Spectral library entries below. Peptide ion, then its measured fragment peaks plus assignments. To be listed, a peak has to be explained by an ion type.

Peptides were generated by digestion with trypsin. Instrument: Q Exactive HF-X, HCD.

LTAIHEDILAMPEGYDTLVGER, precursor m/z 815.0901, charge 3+
104.055 357 imm(M)
110.073 375 imm(H)
136.078 81 imm(Y)
175.121 110 y1
199.110 261 int. PE-CO
227.106 339 int. PE
284.128 193 int. PEG
361.185 217 y3
447.249 49 b8++
460.258 156 y4
503.791 48 b9++
536.329 61 b5
562.220 111 int. PEGYD
573.345 82 y5
609.300 87 y11-H2O++
618.308 812 y11++
665.371 71 b6
674.393 307 y6
683.830 93 y12++
762.384 43 b7-H2O
780.400 261 b7
789.420 238 y7
865.493 74 a8
893.484 459 b8
952.488 150 y8
1006.571 323 b9
1009.510 564 y9
1077.608 718 b10
1120.551 41 y10-H2O
1138.555 232 y10
1208.649 189 b11
1217.593 44 y11-H2O
1235.607 999 y11
1366.650 43 y12
Certainty: firm

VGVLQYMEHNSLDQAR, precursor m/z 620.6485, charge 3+
101.073 93 imm(Q)
104.054 38 imm(M)
110.073 167 imm(H)
129.104 267 a2
136.078 120 imm(Y)
157.099 410 b2
175.123 211 y1
185.167 235 int. VL-CO
202.085 57 int. NS
213.163 106 int. VL
228.174 35 a3
242.153 354 int. LQ
246.159 57 y2
256.169 648 b3
264.139 63 int. QY-CO
270.184 164 int. GVL
292.133 69 int. QY
341.221 49 int. VLQ
341.260 102 a4
369.256 65 b4
374.219 406 y3
398.246 65 int. GVLQ
405.219 101 int. LQY
470.740 269 y8++
489.249 170 y4
526.256 67 y9-H2O++
535.265 103 y9++
600.783 187 y10++
602.335 100 y5
673.306 38 y11-H2O++
673.803 83 y11-NH3++
682.316 631 y11++
689.370 259 y6
737.343 332 y12-H2O++
737.835 766 y12-NH3++
746.344 286 y12++
786.388 62 y7-NH3
794.375 56 y13-NH3++
794.881 62 y13-NH3++ 13C
802.890 736 y13++
803.398 999 y13++ 13C
852.423 122 y14++
852.925 145 y14++ 13C
872.415 75 y15-NH3++
880.935 496 y15++
940.471 330 y8
1069.508 238 y9
1200.557 217 y10
1363.624 156 y11
Certainty: firm